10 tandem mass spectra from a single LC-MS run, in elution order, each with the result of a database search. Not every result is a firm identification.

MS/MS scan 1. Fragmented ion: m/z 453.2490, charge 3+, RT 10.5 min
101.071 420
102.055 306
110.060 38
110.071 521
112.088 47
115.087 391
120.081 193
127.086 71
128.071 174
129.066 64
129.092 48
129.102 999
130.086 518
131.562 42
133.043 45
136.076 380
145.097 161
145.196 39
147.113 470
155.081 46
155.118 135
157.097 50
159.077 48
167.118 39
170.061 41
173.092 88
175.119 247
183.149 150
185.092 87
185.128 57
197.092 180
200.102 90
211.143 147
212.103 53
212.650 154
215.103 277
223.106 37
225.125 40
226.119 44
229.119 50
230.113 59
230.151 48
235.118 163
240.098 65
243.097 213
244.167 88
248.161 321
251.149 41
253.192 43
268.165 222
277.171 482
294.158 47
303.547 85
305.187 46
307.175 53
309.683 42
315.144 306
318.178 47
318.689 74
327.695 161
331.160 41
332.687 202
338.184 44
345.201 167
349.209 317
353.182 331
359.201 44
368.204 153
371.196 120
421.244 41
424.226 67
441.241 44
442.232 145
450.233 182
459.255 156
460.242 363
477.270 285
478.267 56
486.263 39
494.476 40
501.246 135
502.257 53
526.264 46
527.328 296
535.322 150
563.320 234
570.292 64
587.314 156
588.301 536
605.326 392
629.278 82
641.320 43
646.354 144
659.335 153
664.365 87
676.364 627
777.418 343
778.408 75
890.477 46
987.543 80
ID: (+26)-ESKPLTAQQTTK (good)
Explained intensity: 58%
Explained peaks:
immonium Q	101.07
immonium E	102.06
a1	128.07
y1-H2O	129.10
y1-NH3	130.09
internal TA-CO	145.10
y1	147.11
internal TA-H2O	155.08
internal TA	173.09
internal PL-CO	183.15
internal AQ	200.10
internal PL	211.14
internal QT-H2O	212.10
a2	215.10
internal QT	230.11
y2-H2O	230.15
b2	243.10
y2	248.16
y5-H2O²⁺	294.16
internal QTT	331.16
b6-H2O²⁺	332.69
y3	349.21
b3-H2O	353.18
b7-H2O²⁺	368.20
b3	371.20
b8²⁺	441.24
b4-H2O	450.23
y4-H2O	459.26
y4-NH3	460.24
y4	477.27
b5-H2O	563.32
y5-H2O	587.31
y5-NH3	588.30
y5	605.33
y6-NH3	659.34
b6-H2O	664.37
y6	676.36
y7	777.42
y9	987.54

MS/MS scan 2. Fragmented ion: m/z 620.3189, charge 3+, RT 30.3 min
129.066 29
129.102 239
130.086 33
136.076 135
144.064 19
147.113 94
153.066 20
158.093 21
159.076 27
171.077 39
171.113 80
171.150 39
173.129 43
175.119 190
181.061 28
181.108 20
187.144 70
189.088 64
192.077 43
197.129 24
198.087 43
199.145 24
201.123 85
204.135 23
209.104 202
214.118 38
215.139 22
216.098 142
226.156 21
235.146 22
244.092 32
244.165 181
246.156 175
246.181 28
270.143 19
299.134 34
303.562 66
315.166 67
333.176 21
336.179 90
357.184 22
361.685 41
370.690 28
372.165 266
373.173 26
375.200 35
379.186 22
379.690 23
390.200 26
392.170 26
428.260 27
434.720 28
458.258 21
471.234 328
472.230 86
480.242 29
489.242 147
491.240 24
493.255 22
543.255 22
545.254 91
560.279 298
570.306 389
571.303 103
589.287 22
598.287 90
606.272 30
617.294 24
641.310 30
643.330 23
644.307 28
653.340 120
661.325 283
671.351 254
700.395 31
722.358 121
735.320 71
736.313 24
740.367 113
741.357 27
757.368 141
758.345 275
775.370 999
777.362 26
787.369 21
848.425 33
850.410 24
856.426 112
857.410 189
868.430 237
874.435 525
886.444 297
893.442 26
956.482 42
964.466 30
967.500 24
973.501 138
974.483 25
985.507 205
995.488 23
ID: AHYVVTSQVVNTANEAR (firm)
Molecular formula: C79H127N25O27
Explained intensity: 75%
Explained peaks:
immonium Y	136.08
y1-NH3	158.09
internal TS-H2O	171.08
internal VV-CO	171.15
internal VT-CO	173.13
y1	175.12
a2	181.11
internal TS	189.09
internal SQ-H2O	198.09
internal VV	199.15
internal VT	201.12
b2	209.10
internal VN	214.12
internal SQ	216.10
internal NE	244.09
y2	246.16
internal SQV	315.17
b6²⁺	336.18
y3-H2O	357.18
b7-H2O²⁺	370.69
b3	372.17
y3	375.20
y7-H2O²⁺	379.19
b7²⁺	379.69
b8-H2O²⁺	434.72
b4	471.23
y4	489.24
b9²⁺	493.26
y5-NH3	543.26
y5	560.28
b5	570.31
y6-NH3	644.31
b6-H2O	653.34
y6	661.33
b6	671.35
b7-H2O	740.37
y7-H2O	757.37
y7-NH3	758.35
y7	775.37
y8-H2O	856.43
y8-NH3	857.41
b8-H2O	868.43
y8	874.44
b8	886.44
y9-NH3	956.48
b9-H2O	967.50
y9	973.50
b9	985.51

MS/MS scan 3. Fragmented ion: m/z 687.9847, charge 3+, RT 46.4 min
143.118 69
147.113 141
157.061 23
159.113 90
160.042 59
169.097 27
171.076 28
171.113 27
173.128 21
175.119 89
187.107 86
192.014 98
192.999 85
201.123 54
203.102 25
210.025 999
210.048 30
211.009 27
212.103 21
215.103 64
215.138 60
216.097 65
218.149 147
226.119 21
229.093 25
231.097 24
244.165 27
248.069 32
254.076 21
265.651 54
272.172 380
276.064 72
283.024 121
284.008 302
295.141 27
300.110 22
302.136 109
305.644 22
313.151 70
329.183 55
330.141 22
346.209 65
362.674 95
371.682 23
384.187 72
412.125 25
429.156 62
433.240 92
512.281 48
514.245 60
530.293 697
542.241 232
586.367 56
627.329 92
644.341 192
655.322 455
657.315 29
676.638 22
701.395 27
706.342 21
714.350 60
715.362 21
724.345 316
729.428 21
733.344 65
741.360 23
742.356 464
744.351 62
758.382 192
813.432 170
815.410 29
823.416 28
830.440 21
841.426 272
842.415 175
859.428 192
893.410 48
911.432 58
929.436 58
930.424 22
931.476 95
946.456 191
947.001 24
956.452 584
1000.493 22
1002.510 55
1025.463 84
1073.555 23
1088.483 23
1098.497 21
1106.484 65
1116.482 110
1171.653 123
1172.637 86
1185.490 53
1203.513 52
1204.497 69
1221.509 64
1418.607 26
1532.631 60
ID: C(pyrocam)REILSVDC(cam)STNNPSQAK (fair)
Explained peaks:
y1	147.11
internal SV-CO	159.11
internal SV-H2O	169.10
internal SV	187.11
y2-NH3	201.12
internal NP	212.10
internal VD	215.10
internal TN	216.10
y2	218.15
internal NN	229.09
internal C(cam)S	248.07
y5²⁺	265.65
internal DC(cam)	276.06
internal PSQ-H2O	295.14
b2	300.11
internal SVD	302.14
internal PSQ	313.15
y3-NH3	329.18
internal TNN	330.14
y3	346.21
b6-H2O²⁺	362.67
b6²⁺	371.68
internal PSQA	384.19
b3-NH3	412.13
b3	429.16
y4	433.24
y5-H2O	512.28
a4	514.25
y5	530.29
b4	542.24
a5	627.33
y6	644.34
b5	655.32
b6-H2O	724.35
y7-NH3	741.36
b6	742.36
y7	758.38
a7	813.43
b7-H2O	823.42
b7	841.43
y8	859.43
y9-NH3	929.44
y9	946.46
b8	956.45
y10-H2O	1088.48
y10	1106.48
b9	1116.48
b10-H2O	1185.49
b10	1203.51
y11-NH3	1204.50
y11	1221.51
b12	1418.61
b13	1532.63

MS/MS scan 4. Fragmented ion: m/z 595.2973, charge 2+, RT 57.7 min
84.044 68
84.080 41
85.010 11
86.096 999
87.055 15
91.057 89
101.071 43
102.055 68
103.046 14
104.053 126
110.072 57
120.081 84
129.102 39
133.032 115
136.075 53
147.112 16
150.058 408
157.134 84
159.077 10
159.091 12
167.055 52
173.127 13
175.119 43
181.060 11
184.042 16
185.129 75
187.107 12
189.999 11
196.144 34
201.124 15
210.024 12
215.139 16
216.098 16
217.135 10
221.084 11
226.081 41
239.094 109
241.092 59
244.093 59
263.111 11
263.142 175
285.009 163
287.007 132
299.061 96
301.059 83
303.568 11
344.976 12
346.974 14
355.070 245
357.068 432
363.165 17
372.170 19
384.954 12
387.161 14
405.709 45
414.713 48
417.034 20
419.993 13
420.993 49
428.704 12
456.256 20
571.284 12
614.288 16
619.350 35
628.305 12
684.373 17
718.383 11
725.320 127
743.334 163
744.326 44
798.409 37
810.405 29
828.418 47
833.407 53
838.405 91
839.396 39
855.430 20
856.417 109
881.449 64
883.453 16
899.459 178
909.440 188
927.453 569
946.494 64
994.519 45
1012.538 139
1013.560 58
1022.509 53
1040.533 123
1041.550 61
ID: ENLDRDIALM (firm)
Molecular formula: C49H84N14O18S
Explained intensity: 58%
Explained peaks:
immonium E-H2O	84.04
immonium L/I	86.10
immonium N	87.06
a1	102.06
immonium M	104.05
y1	150.06
internal IA-CO	157.13
internal IA	185.13
a2	216.10
b2-H2O	226.08
b2	244.09
y2	263.14
b6-H2O²⁺	363.17
b6²⁺	372.17
internal DRD	387.16
internal RDIA	456.26
b5	628.31
b6-H2O	725.32
b6	743.33
a7	828.42
b7-H2O	838.41
b7-NH3	839.40
b7	856.42
a8	899.46
b8-H2O	909.44
b8	927.45
y8	946.49
a9	1012.54
b9	1040.53

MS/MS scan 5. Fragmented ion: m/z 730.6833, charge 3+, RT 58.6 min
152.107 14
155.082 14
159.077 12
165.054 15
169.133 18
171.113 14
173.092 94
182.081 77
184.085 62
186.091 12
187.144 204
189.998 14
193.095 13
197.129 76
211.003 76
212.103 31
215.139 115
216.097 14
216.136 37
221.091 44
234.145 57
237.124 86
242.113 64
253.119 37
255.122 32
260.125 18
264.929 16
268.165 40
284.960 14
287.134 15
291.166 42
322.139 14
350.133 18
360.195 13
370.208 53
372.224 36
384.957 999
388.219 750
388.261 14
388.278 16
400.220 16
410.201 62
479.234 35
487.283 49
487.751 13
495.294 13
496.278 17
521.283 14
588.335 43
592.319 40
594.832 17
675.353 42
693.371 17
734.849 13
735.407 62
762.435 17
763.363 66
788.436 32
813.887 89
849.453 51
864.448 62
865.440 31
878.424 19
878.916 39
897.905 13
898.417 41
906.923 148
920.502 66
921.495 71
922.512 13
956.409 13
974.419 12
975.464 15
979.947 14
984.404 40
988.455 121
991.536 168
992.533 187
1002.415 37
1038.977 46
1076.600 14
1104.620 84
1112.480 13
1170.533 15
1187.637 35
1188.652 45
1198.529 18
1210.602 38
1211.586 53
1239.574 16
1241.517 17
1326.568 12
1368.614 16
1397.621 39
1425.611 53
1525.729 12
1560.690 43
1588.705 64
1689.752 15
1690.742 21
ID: unknown

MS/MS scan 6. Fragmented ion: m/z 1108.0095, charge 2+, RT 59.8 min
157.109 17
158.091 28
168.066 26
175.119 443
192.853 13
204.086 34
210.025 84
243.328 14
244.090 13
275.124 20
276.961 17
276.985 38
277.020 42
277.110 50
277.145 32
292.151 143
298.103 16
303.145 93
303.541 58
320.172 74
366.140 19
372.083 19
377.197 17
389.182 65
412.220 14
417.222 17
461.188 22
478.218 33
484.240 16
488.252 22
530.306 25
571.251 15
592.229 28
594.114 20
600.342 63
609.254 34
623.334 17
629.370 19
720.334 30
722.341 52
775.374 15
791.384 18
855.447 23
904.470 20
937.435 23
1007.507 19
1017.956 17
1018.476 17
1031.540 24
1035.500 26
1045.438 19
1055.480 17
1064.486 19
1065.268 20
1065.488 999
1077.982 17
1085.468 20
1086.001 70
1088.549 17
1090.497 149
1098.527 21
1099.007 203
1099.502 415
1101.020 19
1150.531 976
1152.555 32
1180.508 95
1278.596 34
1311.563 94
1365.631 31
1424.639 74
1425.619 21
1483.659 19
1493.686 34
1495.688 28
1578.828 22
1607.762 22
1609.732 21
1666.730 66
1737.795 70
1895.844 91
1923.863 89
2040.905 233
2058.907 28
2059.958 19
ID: YRGTAGNALMDGASQLMGEN(deam)R as its M+2 isotope (good)
Molecular formula: C89H145N29O33S2
Explained intensity: 34%
Explained peaks:
y1-H2O	157.11
y1-NH3	158.09
y1	175.12
internal DGA	244.09
b2-NH3	303.15
b2	320.17
b3	377.20
b7	720.33
b8	791.38
b9	904.47
a10	1007.51
b10-NH3	1018.48
b10	1035.50
b11	1150.53
b13	1278.60
b14	1365.63
b15	1493.69
b17	1737.80
b19	1923.86

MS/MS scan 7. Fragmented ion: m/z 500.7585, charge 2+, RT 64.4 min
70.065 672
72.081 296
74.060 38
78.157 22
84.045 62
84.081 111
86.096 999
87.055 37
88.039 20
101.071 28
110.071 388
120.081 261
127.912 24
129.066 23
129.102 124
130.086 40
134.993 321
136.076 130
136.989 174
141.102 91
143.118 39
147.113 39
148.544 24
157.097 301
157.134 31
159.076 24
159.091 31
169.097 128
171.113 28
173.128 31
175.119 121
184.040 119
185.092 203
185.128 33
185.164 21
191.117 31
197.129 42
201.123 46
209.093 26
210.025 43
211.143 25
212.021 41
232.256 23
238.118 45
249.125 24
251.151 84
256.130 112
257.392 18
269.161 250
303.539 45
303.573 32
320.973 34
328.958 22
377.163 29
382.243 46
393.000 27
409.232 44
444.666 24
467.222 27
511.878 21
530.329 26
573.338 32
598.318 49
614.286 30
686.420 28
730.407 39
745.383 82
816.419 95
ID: SPAFTDLHL (firm)
Molecular formula: C46H69N11O14
Explained intensity: 60%
Explained peaks:
immonium P	70.07
immonium T	74.06
immonium L/I	86.10
immonium D	88.04
immonium H	110.07
immonium F	120.08
internal PA-CO	141.10
a2	157.10
internal PA	169.10
b2	185.09
b3-H2O	238.12
internal FT	249.13
y2-H2O	251.15
b3	256.13
y2	269.16
y3	382.24
internal TDLH	467.22
y5	598.32
y6	745.38
y7	816.42

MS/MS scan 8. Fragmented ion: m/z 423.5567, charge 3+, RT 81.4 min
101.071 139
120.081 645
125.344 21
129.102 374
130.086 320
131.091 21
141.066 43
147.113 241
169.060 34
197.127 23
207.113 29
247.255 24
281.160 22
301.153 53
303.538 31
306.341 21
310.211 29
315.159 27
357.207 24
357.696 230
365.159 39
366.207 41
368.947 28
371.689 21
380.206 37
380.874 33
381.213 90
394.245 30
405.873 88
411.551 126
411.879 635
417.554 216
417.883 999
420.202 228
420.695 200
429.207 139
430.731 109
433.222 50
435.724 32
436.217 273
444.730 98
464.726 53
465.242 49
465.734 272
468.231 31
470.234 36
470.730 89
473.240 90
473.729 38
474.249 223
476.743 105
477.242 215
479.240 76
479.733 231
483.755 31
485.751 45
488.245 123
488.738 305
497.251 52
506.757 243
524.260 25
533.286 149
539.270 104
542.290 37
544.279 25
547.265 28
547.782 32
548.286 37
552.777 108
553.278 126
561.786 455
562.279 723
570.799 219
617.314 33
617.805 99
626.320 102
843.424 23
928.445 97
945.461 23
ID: QGLLPVLESFK + a calcium ion in place of two protons (+37.947 Da) (site open) (good)
Explained peaks:
a1	101.07
immonium F	120.08
y1-H2O	129.10
y1-NH3	130.09
y1-NH3 isotope	131.09
y1	147.11
b2-NH3	169.06
internal PV	197.13
b3-H2O	281.16
internal LPV	310.21
y10³⁺	380.87
y3	381.21
b4-H2O	394.25
prec-H2O³⁺	417.55
prec-NH3³⁺	417.88
y7-H2O²⁺	420.20
y7-NH3²⁺	420.70
y7²⁺	429.21
y8-H2O²⁺	476.74
y8²⁺	485.75
y9-H2O²⁺	533.29
y9²⁺	542.29
y10²⁺	570.80

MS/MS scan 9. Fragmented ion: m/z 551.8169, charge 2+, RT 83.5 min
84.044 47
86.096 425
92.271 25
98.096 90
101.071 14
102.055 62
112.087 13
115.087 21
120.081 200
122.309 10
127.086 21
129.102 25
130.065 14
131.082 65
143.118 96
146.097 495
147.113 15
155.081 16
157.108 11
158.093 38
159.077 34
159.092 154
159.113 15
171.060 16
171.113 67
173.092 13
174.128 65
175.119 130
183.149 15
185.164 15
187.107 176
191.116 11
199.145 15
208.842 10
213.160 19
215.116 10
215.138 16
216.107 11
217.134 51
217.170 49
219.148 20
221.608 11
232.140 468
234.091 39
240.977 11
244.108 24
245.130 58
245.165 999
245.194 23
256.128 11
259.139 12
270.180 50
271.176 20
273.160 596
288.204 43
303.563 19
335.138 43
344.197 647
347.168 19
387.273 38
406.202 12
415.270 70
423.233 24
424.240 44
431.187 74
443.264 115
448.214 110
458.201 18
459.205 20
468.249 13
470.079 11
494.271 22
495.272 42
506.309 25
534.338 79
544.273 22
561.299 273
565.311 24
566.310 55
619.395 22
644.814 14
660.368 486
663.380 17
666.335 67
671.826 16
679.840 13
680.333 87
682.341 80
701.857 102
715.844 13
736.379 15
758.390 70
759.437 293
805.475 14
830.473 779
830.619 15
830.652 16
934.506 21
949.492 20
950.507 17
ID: (+26)-VFAVVITDGR (good)
Explained intensity: 68%
Explained peaks:
immonium L/I	86.10
a1	98.10
immonium R-NH3	112.09
immonium F	120.08
internal AV-CO	143.12
y1-H2O	157.11
y1-NH3	158.09
internal AV	171.11
y1	175.12
internal VI-CO	185.16
internal VV	199.15
internal VI	213.16
y2-NH3	215.12
internal IT	215.14
y2	232.14
a2	245.17
internal AVV	270.18
b2	273.16
b3	344.20
y3	347.17
a4	415.27
y4-NH3	431.19
b4	443.26
y4	448.21
y5-NH3	544.27
y5	561.30
y6	660.37
y7	759.44
y8	830.47

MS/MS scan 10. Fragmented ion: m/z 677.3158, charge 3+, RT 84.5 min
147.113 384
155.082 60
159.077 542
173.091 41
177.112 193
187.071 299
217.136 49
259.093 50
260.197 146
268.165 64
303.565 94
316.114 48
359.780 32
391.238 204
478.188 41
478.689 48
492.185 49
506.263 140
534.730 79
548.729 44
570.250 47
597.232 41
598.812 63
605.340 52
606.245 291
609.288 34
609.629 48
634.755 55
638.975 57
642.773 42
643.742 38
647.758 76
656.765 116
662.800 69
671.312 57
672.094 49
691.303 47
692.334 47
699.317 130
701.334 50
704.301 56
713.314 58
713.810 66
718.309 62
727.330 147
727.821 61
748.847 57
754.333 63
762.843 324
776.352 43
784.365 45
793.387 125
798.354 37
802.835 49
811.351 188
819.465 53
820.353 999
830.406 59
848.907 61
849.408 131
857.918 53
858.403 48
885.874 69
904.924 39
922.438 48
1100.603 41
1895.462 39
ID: DAEEAISQTIDTIVDMIK and a calcium ion in place of two protons (+37.947 Da), position not fixed by the fragments (good)
Explained peaks:
y1	147.11
a2	159.08
b2	187.07
y2	260.20
b3	316.11
y3	391.24
y4	506.26
y17³⁺	638.98
prec-H2O³⁺	671.31
y12-H2O²⁺	692.33
y12²⁺	701.33
y14²⁺	793.39
y7	819.47
y15-H2O²⁺	848.91
y15-NH3²⁺	849.41
y15²⁺	857.92
y16²⁺	922.44

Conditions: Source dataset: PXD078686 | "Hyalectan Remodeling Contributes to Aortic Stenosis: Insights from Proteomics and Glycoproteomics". Species: Homo sapiens. Recorded for this sample: material: aortic valve leaflet; extract: 4 M guanidine hydrochloride extract (core matrisome), deglycosylated. Protease used: trypsin. Tandem mass spectra were obtained on Q Exactive HF by means of HCD fragmentation.